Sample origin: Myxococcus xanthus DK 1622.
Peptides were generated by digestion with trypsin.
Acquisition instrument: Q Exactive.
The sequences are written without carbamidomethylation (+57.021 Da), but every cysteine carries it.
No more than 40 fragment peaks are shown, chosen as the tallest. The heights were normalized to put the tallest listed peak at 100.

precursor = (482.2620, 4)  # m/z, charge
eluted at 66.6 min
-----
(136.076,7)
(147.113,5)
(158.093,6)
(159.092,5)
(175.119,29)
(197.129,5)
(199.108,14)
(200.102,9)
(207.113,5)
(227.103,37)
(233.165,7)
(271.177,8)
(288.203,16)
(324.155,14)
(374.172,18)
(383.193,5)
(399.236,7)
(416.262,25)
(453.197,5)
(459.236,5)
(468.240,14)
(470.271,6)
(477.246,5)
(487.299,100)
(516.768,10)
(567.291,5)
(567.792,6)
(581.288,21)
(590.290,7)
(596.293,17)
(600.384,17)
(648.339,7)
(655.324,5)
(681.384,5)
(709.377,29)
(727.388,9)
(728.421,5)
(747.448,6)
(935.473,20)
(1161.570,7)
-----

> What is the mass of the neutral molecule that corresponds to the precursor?
Subtract 1.00728 from the m/z and multiply the result by 4: 1925.019 Da.

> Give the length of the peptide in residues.
Peptide length = 16 residues.

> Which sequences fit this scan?
* EPIHHLPEPEFIAQLR: confident, 99%

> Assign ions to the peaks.
y1 175.119 | y2 288.203 | y3 416.262 | y4 487.299 | y5 600.384 | y6 747.448 | b2 227.103 | b4 477.246 | b6 727.388 | b10^2 590.290 | y1-NH3 158.093 | y2-NH3 271.177 | y3-NH3 399.236 | y4-NH3 470.271 | b4-H2O 459.236 | b5-H2O 596.293 | b6-H2O 709.377 | b8-H2O 935.473 | b8-H2O^2 468.240 | b9-H2O^2 516.768 | b10-H2O 1161.570 | b10-H2O^2 581.288 | a2 199.108 | internal-AQ 200.102 | internal-PEP 324.155 | internal-PEF 374.172 | internal-PEPE 453.197

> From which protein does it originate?
Thioesterase domain protein (MXAN_3486, Q1D6P2), residues 147 to 162.

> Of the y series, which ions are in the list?
y1, y2, y3, y4, y5 and y6.